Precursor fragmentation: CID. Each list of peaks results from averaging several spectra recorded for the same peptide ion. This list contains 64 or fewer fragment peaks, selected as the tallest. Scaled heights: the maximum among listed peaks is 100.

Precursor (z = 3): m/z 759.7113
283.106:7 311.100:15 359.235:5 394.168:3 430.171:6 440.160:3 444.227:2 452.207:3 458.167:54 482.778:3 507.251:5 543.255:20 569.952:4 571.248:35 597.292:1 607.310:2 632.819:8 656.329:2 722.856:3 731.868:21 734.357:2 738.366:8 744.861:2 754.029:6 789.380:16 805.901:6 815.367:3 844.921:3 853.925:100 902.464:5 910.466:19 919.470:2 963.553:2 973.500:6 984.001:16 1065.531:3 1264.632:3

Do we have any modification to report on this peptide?
Yes - oxidation on M1.

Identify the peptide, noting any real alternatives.
M(+15.99)YFIPFPTPGHALPMSDLAR 0.99

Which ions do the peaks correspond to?
- a2, 283.106
- b2, 311.100
- y3, 359.235
- b3-CH4SO, 394.168
- a3, 430.171
- b3-H2O, 440.160
- b3, 458.167
- b4-CH4SO, 507.251
- a4, 543.255
- b4, 571.248
- int(PFPTPG), 597.292
- y17+++, 607.310
- y12++, 632.819
- y18+++, 656.329
- y14-H2O++, 722.856
- y14++, 731.868
- parent-CH4SO+++, 738.366
- b13++, 744.861
- parent-NH3+++, 754.029
- y7, 789.380
- b6, 815.367
- y16-H2O++, 844.921
- y16++, 853.925
- y8, 902.464
- y17++, 910.466
- y9, 973.500
- y18++, 984.001
- y19++, 1065.531
- y12, 1264.632